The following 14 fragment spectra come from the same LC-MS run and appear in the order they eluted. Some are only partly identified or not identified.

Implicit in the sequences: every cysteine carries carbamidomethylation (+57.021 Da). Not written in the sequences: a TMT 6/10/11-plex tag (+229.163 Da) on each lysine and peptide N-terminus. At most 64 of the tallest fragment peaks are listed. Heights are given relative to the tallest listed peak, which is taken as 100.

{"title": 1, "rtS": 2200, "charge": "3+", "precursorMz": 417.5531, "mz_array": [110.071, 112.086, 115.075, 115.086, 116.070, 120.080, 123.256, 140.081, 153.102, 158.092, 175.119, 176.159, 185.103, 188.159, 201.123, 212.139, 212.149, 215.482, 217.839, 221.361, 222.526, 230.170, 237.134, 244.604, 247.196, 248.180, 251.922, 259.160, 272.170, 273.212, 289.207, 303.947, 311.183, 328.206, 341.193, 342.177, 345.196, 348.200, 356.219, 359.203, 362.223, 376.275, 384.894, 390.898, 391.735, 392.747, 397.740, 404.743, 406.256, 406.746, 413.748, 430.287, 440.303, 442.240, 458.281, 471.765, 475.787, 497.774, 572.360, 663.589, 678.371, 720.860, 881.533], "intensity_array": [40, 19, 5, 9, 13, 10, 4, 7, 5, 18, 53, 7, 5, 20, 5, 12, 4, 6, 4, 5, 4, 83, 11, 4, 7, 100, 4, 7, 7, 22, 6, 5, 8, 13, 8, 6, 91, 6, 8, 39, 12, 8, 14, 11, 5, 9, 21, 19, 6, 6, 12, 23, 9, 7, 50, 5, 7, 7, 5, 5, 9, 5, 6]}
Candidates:
1) DIPRT[Phospho]PSR | 98%
Elemental formula: C47[13C]4H89N15[15N]O18P
Precursor mass error: -0.7 ppm
Order not shown by the fragments: P3-R4, P6-S7
Ions assigned:
imm(R-NH3) 112.086
y(1)-NH3 158.092
y(1) 175.119
cleaved tag 230.170
y(3)-H2O 341.193
y(3)-NH3 342.177
b(1) 345.196
y(6)-H3PO4++ 348.200
b(4)++ 356.219
y(3) 359.203
precursor-H3PO4+++ 384.894
b(5)-H3PO4++ 397.740
y(7)-H3PO4++ 404.743
a(2) 430.287
y(4)-H3PO4 442.240
b(2) 458.281

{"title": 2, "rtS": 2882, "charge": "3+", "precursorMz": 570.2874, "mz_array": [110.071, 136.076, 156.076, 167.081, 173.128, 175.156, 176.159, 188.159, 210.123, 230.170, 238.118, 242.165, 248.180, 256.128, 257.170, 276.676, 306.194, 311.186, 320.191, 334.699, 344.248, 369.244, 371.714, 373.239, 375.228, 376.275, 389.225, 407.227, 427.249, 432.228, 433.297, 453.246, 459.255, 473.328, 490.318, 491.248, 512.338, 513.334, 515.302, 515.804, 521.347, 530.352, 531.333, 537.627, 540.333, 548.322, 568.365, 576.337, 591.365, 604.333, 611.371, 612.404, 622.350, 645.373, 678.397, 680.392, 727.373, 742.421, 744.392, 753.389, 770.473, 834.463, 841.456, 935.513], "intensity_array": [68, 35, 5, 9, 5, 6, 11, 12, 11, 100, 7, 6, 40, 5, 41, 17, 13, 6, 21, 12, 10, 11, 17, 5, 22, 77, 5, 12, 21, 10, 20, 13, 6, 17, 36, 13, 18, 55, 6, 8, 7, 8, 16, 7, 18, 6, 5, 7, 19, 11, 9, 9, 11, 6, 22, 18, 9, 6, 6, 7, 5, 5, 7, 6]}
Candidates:
1) RPS[Phospho]SMYSTGGK | 90%
2) RPSS[Phospho]MYSTGGK | 10%
Positional isomers that this scan does not fully resolve.
Elemental formula: C64[13C]8H120N17[15N]2O24PS
Precursor mass error: -1.0 ppm
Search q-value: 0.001
Order not shown by the fragments: R1-P2, S3-M5
Ions assigned, taking the likeliest candidate:
imm(Y) 136.076
cleaved tag 230.170
b(2)++ 242.165
b(3)-H3PO4++ 276.676
b(4)-H3PO4++ 320.191
y(1) 376.275
y(2) 433.297
y(3) 490.318
precursor-H3PO4+++ 537.627
y(4) 591.365
y(5) 678.397
y(6) 841.456

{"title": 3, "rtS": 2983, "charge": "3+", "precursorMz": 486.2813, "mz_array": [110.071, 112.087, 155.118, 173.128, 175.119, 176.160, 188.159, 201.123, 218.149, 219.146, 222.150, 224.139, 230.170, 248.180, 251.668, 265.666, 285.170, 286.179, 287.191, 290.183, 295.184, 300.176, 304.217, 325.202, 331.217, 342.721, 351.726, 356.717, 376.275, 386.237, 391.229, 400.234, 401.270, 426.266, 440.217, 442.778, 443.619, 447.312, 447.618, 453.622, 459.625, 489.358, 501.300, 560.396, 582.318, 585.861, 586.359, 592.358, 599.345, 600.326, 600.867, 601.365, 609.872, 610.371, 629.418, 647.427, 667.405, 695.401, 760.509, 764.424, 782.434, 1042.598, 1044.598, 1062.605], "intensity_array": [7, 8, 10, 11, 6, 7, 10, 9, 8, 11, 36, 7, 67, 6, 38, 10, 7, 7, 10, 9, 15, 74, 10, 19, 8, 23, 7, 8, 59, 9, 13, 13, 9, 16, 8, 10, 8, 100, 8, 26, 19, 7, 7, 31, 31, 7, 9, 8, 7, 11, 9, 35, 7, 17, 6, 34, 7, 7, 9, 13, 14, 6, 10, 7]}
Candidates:
1) GRSS[Phospho]LSLAK | 95%
2) GRS[Phospho]SLSLAK | 5%
Positional isomers that this scan does not fully resolve.
Elemental formula: C54[13C]8H112N15[15N]2O20P
Precursor mass error: +0.3 ppm
Order not shown by the fragments: none
Ions assigned, taking the likeliest candidate:
imm(R-NH3) 112.087
internal-LS-CO 173.128
internal-LS 201.123
b(2)++ 222.150
cleaved tag 230.170
b(3)++ 265.666
b(1) 287.191
b(4)-H3PO4++ 300.176
b(5)-H3PO4++ 356.717
y(1) 376.275
b(6)-H3PO4++ 400.234
b(2)-NH3 426.266
b(6)-H2O++ 440.217
y(2) 447.312
precursor-H3PO4+++ 453.622
y(3) 560.396
b(4)-H3PO4 599.345
y(4)-H2O 629.418
y(4) 647.427
y(5) 760.509

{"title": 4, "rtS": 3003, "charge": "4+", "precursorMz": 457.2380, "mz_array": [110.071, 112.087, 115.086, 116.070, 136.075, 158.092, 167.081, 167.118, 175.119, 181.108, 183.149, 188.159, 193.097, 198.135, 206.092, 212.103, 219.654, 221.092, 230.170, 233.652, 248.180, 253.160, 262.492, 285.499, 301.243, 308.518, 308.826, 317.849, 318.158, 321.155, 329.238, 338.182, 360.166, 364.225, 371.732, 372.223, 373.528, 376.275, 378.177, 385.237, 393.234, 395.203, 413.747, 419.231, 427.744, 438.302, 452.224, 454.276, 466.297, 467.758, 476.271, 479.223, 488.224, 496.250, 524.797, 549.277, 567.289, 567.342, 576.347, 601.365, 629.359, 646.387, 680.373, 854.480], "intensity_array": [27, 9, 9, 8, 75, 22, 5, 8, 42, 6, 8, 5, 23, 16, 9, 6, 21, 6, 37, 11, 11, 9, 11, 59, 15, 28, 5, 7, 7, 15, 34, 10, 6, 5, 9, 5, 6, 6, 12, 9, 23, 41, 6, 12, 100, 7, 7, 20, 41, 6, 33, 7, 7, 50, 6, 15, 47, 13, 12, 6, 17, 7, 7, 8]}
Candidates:
1) VHYRS[Phospho]PPLATGYR | 99%
Elemental formula: C77[13C]4H126N22[15N]O23P
Precursor mass error: -0.6 ppm
Order not shown by the fragments: none
Ions assigned:
imm(H) 110.071
imm(R-NH3) 112.087
imm(Y) 136.075
y(1)-NH3 158.092
y(1) 175.119
internal-GY-CO 193.097
internal-GY 221.092
cleaved tag 230.170
b(2)++ 233.652
b(4)+++ 262.492
a(1) 301.243
b(5)+++ 318.158
y(2)-NH3 321.155
b(1) 329.238
y(2) 338.182
y(3)-NH3 378.177
b(4)++ 393.234
y(3) 395.203
b(5)-H3PO4++ 427.744
a(2) 438.302
b(2) 466.297
b(6)-H3PO4++ 476.271
y(4)-NH3 479.223
y(4) 496.250
b(7)-H3PO4++ 524.797
y(5)-H2O 549.277
y(5) 567.289
a(3) 601.365
b(3) 629.359
y(6) 680.373
b(5)-H3PO4 854.480

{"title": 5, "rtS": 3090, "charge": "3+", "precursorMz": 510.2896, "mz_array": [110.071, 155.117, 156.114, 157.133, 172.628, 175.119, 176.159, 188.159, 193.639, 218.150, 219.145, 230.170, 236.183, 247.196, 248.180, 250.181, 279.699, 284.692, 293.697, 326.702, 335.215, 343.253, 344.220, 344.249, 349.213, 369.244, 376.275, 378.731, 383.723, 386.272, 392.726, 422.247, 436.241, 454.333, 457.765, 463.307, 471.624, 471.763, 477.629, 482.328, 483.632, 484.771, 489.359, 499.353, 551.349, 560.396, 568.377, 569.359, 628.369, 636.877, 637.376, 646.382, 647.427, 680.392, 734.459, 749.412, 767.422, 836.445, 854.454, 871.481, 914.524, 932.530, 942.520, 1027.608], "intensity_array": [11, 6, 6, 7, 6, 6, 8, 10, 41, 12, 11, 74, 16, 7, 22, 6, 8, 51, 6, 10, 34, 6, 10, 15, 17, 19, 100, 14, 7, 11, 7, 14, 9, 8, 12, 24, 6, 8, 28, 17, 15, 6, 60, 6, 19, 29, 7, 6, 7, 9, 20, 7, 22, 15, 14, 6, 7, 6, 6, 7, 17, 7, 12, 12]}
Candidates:
1) RLS[Phospho]ESSALK | 99%
Elemental formula: C57[13C]8H116N15[15N]2O22P
Precursor mass error: +2.8 ppm
Order not shown by the fragments: S3-E4
Ions assigned:
b(1)++ 193.639
cleaved tag 230.170
b(2)++ 250.181
b(3)-H3PO4++ 284.692
b(4)-H3PO4++ 349.213
y(1) 376.275
b(1) 386.272
b(5)-H3PO4++ 392.726
b(6)-H3PO4++ 436.241
b(7)-H3PO4++ 471.763
precursor-H3PO4+++ 477.629
b(2)-NH3 482.328
y(2) 489.359
b(2) 499.353
y(3) 560.396
b(3)-H3PO4 568.377
y(4) 647.427
y(5) 734.459
b(6)-H3PO4 871.481
y(7)-H3PO4 932.530
b(7)-H3PO4 942.520

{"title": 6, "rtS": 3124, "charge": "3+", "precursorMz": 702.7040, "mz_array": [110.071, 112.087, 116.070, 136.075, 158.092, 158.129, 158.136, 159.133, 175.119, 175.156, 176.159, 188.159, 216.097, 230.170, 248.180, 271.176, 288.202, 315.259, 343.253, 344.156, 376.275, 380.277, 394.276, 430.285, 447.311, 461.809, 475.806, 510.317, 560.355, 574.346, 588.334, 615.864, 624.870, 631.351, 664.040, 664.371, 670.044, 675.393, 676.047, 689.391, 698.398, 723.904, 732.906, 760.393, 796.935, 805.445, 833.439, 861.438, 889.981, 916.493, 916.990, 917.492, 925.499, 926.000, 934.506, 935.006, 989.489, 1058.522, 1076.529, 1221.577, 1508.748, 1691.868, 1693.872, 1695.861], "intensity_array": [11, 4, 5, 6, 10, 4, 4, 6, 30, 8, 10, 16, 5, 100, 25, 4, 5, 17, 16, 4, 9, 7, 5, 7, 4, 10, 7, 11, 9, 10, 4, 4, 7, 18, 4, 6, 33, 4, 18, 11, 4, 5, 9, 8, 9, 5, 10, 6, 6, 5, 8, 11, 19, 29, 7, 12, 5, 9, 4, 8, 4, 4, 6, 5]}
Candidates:
1) ISKYS[Phospho]QTESQQIR | 99%
Elemental formula: C82[13C]8H151N22[15N]2O31P
Precursor mass error: -1.0 ppm
Order not shown by the fragments: S5-Q6, S9-Q11
Ions assigned:
imm(R-NH3) 112.087
imm(Y) 136.075
y(1)-NH3 158.092
y(1) 175.119
internal-SQ 216.097
cleaved tag 230.170
y(2)-NH3 271.176
y(2) 288.202
a(1) 315.259
b(1) 343.253
internal-SQQ 344.156
b(3)++ 394.276
b(2) 430.285
b(4)++ 475.806
b(5)-H3PO4++ 510.317
b(6)-H3PO4++ 574.346
b(7)-H3PO4++ 624.870
y(5) 631.351
precursor-H3PO4+++ 670.044
b(8)-H3PO4++ 689.391
b(9)-H3PO4++ 732.906
y(6) 760.393
b(10)-H3PO4++ 796.935
y(12)-H3PO4++ 833.439
y(7) 861.438
y(9)-H3PO4 1058.522
y(10)-H3PO4 1221.577

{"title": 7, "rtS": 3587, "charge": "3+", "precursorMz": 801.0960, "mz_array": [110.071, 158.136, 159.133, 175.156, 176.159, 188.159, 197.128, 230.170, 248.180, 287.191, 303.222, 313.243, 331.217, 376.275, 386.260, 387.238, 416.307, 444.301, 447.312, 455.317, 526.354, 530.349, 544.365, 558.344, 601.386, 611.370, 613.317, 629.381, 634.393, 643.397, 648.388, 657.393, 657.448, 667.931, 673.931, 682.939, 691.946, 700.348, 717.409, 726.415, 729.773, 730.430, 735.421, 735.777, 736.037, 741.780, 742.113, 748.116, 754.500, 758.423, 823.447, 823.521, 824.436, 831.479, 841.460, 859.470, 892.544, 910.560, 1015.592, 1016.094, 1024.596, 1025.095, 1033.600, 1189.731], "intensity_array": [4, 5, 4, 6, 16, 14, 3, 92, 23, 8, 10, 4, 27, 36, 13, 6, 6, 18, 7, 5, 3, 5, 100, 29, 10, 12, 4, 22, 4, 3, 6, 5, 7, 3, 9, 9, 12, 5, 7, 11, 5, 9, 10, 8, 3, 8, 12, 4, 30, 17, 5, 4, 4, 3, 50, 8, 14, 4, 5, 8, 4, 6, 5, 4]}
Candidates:
1) TLNAET[Phospho]PKSS[Phospho]PLPAK | 85%
2) TLNAETPKS[Phospho]S[Phospho]PLPAK | 5%
3) TLNAET[Phospho]PKS[Phospho]SPLPAK | 5%
Positional isomers that this scan does not fully resolve.
Elemental formula: C92[13C]12H178N21[15N]3O35P2
Precursor mass error: -0.6 ppm
Order not shown by the fragments: T6-S10
Ions assigned, taking the likeliest candidate:
cleaved tag 230.170
a(1) 303.222
b(1) 331.217
y(1) 376.275
a(2) 416.307
b(2) 444.301
y(2) 447.312
internal-PK 455.317
y(3)-H2O 526.354
a(3) 530.349
y(3) 544.365
b(3) 558.344
a(4) 601.386
b(4)-H2O 611.370
b(4) 629.381
b(8)-H3PO4++ 648.388
y(4) 657.448
y(9)-H3PO4++ 682.939
a(5) 730.430
y(5) 754.500
b(5) 758.423
y(6)-H3PO4 823.521
b(6)-H3PO4 841.460
y(7)-H3PO4 910.560

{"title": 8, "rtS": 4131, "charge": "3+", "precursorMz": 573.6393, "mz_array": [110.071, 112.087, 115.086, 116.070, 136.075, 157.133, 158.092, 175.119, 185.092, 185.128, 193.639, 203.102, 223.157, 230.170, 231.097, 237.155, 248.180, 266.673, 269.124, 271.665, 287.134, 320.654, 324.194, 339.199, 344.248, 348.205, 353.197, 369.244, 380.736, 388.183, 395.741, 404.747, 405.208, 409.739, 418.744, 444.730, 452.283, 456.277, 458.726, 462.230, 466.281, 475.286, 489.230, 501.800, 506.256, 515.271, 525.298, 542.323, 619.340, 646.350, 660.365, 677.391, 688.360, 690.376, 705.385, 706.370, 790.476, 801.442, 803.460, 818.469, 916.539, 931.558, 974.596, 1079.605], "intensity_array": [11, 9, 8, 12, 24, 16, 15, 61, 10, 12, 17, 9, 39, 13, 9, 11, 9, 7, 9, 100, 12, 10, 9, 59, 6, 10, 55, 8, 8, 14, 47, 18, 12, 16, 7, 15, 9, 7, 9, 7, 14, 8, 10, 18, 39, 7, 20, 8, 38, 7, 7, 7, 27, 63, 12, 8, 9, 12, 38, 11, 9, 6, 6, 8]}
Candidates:
1) RSS[Phospho]YLLAITTER | 98%
Elemental formula: C69[13C]4H125N19[15N]O25P
Precursor mass error: -0.4 ppm
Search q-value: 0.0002
Order not shown by the fragments: T10-E11
Ions assigned:
imm(R-NH3) 112.087
imm(Y) 136.075
internal-LA-CO 157.133
y(1)-NH3 158.092
y(1) 175.119
internal-TT-H2O 185.092
internal-LA 185.128
b(1)++ 193.639
internal-TT 203.102
cleaved tag 230.170
internal-TE 231.097
b(2)++ 237.155
b(3)-H3PO4++ 271.665
y(2)-NH3 287.134
b(3)++ 320.654
b(4)-H3PO4++ 353.197
y(3)-NH3 388.183
y(3) 405.208
b(5)-H3PO4++ 409.739
b(2)-NH3 456.277
b(5)++ 458.726
b(6)-H3PO4++ 466.281
y(4)-NH3 489.230
b(7)-H3PO4++ 501.800
y(4) 506.256
b(6)++ 515.271
b(3)-H3PO4 542.323
y(5) 619.340
y(6) 690.376
b(4)-H3PO4 705.385
y(7) 803.460
b(5)-H3PO4 818.469
y(8) 916.539
b(6)-H3PO4 931.558
y(9) 1079.605

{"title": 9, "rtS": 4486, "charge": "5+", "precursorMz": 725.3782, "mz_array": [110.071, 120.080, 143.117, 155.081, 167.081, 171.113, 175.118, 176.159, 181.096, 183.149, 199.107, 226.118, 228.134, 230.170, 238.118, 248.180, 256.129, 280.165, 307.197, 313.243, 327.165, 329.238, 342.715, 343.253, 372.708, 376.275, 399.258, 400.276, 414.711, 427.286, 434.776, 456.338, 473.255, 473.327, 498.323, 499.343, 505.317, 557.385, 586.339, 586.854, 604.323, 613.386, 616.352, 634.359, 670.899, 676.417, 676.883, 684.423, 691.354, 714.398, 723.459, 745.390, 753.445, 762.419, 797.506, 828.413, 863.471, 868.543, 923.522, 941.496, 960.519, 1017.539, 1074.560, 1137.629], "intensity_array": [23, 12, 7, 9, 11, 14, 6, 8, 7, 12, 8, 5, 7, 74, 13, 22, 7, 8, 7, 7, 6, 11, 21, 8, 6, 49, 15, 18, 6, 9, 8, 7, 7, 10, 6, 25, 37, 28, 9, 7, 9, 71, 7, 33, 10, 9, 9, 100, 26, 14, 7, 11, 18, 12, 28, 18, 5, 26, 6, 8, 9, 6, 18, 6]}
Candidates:
1) VAVNALAVGEPGTAS[Phospho]KPAS[Phospho]PIGGPTQEEK | 55%
2) VAVNALAVGEPGT[Phospho]ASKPAS[Phospho]PIGGPTQEEK | 35%
3) VAVNALAVGEPGT[Phospho]AS[Phospho]KPASPIGGPTQEEK | 5%
Positional isomers that this scan does not fully resolve.
Ions assigned, taking the likeliest candidate:
internal-AV-CO 143.117
internal-PG 155.081
internal-AV 171.113
internal-PT-H2O 181.096
internal-PT 199.107
internal-AVG 228.134
cleaved tag 230.170
internal-PGT-H2O 238.118
internal-PGT 256.129
internal-PTQ 327.165
b(1) 329.238
y(4)-H2O++ 372.708
y(1) 376.275
b(2) 400.276
b(3) 499.343
y(2) 505.317
b(4) 613.386
y(3)-H2O 616.352
y(3) 634.359
b(5) 684.423
y(4)-NH3 745.390
y(4) 762.419
b(6) 797.506
y(5) 863.471
b(7) 868.543
y(6) 960.519
y(7) 1017.539
y(8) 1074.560

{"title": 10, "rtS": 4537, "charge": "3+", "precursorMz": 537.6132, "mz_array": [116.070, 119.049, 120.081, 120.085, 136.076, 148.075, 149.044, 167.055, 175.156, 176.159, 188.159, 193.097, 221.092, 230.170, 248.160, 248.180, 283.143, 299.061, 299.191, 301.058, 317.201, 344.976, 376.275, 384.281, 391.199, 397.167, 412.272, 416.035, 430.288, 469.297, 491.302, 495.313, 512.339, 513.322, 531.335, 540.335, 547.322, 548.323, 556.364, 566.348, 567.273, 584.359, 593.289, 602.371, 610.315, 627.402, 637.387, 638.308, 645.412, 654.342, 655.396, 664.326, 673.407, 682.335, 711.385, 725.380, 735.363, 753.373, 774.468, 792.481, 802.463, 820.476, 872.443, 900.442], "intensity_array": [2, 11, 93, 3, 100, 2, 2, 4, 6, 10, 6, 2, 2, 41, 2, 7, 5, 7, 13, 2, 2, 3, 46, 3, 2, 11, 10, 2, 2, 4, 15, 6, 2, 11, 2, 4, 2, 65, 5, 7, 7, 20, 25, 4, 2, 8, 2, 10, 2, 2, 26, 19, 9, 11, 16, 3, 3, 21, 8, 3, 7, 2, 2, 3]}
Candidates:
1) S[Phospho]LTAAFYGDK | 95%
2) SLT[Phospho]AAFYGDK | 5%
Positional isomers that this scan does not fully resolve.
Elemental formula: C65[13C]8H114N13[15N]2O23P
Precursor mass error: +1.2 ppm
Order not shown by the fragments: L2-A4
Ions assigned, taking the likeliest candidate:
imm(F) 120.081
imm(Y) 136.076
internal-YG-CO 193.097
internal-YG 221.092
cleaved tag 230.170
y(1) 376.275
internal-TAAF 391.199
b(1) 397.167
b(2)-H3PO4 412.272
y(2) 491.302
b(3)-H3PO4 513.322
y(3) 548.323
b(4)-H3PO4 584.359
b(3)-H2O 593.289
a(4) 654.342
b(5)-H3PO4 655.396
b(4)-H2O 664.326
b(4) 682.335
y(4) 711.385
a(5) 725.380
b(5)-H2O 735.363
b(5) 753.373
b(6)-H3PO4 802.463
a(6) 872.443
b(6) 900.442

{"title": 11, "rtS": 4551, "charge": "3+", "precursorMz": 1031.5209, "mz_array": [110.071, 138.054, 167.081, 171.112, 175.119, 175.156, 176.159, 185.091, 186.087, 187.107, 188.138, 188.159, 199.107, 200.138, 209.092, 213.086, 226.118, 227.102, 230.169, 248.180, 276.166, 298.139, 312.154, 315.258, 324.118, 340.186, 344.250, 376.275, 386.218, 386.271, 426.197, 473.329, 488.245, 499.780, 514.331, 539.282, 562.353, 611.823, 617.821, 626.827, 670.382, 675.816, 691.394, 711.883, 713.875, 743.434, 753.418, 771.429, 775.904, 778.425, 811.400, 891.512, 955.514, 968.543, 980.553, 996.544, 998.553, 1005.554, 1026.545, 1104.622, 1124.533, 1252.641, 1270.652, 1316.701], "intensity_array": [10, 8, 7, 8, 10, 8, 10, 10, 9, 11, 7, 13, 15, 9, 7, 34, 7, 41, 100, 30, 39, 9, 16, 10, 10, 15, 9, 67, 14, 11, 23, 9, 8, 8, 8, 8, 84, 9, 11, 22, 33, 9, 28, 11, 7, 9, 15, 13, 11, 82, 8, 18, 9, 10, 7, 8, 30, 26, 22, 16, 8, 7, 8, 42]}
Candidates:
1) RQSST[Phospho]PSAPELGQQPDVNISEWK | 65%
2) RQSS[Phospho]TPSAPELGQQPDVNISEWK | 25%
3) RQS[Phospho]STPSAPELGQQPDVNISEWK | 10%
Positional isomers that this scan does not fully resolve.
Ions assigned, taking the likeliest candidate:
internal-PS-H2O 167.081
internal-LG 171.112
internal-PS 185.091
internal-GQ 186.087
internal-PE-CO 199.107
internal-PE-H2O 209.092
internal-PD 213.086
internal-QP 226.118
internal-PE 227.102
cleaved tag 230.169
internal-APE 298.139
internal-PDV 312.154
internal-PEL 340.186
y(1) 376.275
b(5)-H3PO4++ 386.218
b(1) 386.271
b(5)-H2O++ 426.197
b(2) 514.331
internal-PDVNI 539.282
y(2) 562.353
b(10)-H3PO4++ 626.827
b(4)-H2O 670.382
b(10)++ 675.816
y(3) 691.394
b(12)-H3PO4++ 711.883
y(10)-H2O++ 713.875
b(5)-H3PO4 771.429
b(13)-H3PO4++ 775.904
y(4) 778.425
y(5) 891.512
b(7)-H3PO4 955.514
y(6) 1005.554
b(8)-H3PO4 1026.545
y(7) 1104.622
b(8) 1124.533
b(10)-H3PO4 1252.641
y(9) 1316.701

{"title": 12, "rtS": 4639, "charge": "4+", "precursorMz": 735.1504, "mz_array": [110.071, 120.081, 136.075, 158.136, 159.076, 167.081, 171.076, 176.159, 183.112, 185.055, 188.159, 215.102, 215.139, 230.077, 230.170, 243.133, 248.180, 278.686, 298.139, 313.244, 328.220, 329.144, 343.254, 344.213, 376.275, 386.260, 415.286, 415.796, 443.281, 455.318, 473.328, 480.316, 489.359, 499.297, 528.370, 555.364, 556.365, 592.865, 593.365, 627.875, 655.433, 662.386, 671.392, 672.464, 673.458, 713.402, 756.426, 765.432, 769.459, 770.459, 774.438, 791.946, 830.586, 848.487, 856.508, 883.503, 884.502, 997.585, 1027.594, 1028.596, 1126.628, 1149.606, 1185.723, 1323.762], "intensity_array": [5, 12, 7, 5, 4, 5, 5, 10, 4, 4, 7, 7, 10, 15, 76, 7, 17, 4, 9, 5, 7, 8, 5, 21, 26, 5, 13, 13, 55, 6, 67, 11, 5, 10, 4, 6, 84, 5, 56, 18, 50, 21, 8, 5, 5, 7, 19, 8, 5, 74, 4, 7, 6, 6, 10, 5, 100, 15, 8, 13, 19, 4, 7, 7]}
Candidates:
1) NVLVDNIELASTSS[Phospho]PEEKPK | 95%
Elemental formula: C117[13C]12H217N27[15N]3O44P
Precursor mass error: +0.3 ppm
Order not shown by the fragments: L9-S14, P15-E16
Ions assigned:
internal-AS 159.076
internal-VD 215.102
internal-IE-CO 215.139
internal-DN 230.077
cleaved tag 230.170
internal-IE 243.133
internal-VDN 329.144
b(1) 344.213
y(1) 376.275
a(2) 415.286
y(3)++ 415.796
b(2) 443.281
y(2)-H2O 455.318
y(2) 473.328
y(4)++ 480.316
a(3) 528.370
b(3) 556.365
y(6)++ 593.365
y(7)-H3PO4++ 627.875
b(4) 655.433
y(8)-H3PO4++ 671.392
internal-PEEK 713.402
y(10)-H3PO4++ 765.432
b(5) 770.459
y(3) 830.586
a(6) 856.508
b(6) 884.502
b(7) 997.585
b(8) 1126.628
y(6) 1185.723

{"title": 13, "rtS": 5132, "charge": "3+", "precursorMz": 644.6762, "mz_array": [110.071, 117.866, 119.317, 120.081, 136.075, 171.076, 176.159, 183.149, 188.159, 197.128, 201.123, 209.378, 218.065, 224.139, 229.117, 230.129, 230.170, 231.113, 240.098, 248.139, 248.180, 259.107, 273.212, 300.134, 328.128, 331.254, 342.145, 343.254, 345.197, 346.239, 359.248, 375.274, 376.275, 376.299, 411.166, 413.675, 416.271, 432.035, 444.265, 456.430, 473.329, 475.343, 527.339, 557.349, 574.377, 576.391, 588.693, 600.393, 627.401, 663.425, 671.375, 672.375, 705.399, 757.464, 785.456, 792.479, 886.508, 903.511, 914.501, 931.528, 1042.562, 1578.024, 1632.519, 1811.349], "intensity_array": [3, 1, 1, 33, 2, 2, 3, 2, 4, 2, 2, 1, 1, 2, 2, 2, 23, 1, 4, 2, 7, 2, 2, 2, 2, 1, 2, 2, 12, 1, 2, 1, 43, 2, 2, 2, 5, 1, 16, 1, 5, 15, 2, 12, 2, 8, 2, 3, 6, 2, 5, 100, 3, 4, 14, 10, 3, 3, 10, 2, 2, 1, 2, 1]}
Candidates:
1) DVLDIEQFS[Phospho]TVK | 98%
Elemental formula: C78[13C]8H141N16[15N]2O29P
Precursor mass error: +0.5 ppm
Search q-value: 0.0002
Order not shown by the fragments: F8-S9
Ions assigned:
imm(F) 120.081
internal-TV 201.123
internal-LD 229.117
cleaved tag 230.170
b(1) 345.197
y(1)-NH3 359.248
y(1) 376.275
a(2) 416.271
b(2) 444.265
y(2) 475.343
b(3) 557.349
y(3) 576.391
b(4) 672.375
a(5) 757.464
b(5) 785.456
y(5)-H3PO4 792.479
a(6) 886.508
b(6) 914.501
b(7) 1042.562

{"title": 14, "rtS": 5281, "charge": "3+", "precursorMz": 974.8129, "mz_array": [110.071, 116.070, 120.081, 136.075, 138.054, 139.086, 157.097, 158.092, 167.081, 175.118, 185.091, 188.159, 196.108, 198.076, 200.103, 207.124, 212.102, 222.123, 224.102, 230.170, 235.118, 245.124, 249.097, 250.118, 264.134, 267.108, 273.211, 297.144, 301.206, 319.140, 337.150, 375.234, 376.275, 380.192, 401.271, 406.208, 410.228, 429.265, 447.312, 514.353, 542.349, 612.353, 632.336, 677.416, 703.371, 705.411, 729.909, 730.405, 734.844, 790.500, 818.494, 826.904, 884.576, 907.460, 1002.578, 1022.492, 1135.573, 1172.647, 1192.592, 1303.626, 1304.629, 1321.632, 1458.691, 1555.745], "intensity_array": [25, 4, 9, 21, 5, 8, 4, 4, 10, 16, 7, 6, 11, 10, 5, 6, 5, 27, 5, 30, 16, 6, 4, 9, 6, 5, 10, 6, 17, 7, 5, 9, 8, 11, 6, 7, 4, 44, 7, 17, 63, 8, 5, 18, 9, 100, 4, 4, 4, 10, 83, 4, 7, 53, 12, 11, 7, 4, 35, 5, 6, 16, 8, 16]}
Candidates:
1) AQLYLPSTS[Phospho]PPHEGLDGFAQELSR | 75%
2) AQLYLPST[Phospho]SPPHEGLDGFAQELSR | 20%
Positional isomers that this scan does not fully resolve.
Ions assigned, taking the likeliest candidate:
imm(H) 110.071
imm(F) 120.081
imm(Y) 136.075
internal-PS-CO 157.097
y(1)-NH3 158.092
internal-PS-H2O 167.081
y(1) 175.118
internal-PS 185.091
internal-AQ 200.103
internal-PH-CO 207.124
cleaved tag 230.170
internal-PH 235.118
y(2)-NH3 245.124
internal-HE-H2O 249.097
internal-HE 267.108
a(1) 273.211
b(1) 301.206
y(3) 375.234
a(2) 401.271
b(2) 429.265
a(3) 514.353
b(3) 542.349
y(5) 632.336
a(4) 677.416
y(6) 703.371
b(4) 705.411
a(5) 790.500
b(5) 818.494
y(15)++ 826.904
y(8) 907.460
b(7) 1002.578
y(9) 1022.492
y(10) 1135.573
b(9)-H3PO4 1172.647
y(11) 1192.592
y(12)-H2O 1303.626
y(12)-H2O isotope 1304.629
y(12) 1321.632
y(13) 1458.691
y(14) 1555.745

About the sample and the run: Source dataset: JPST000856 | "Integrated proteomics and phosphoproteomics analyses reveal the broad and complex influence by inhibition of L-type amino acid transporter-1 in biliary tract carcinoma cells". Origin (species): Homo sapiens. Conditions of this sample: strain: KKU-213; material: biliary tract cancer cells; extract: IMAC phosphopeptide enrichment. Protein cleavage by trypsin. MS used: Q Exactive.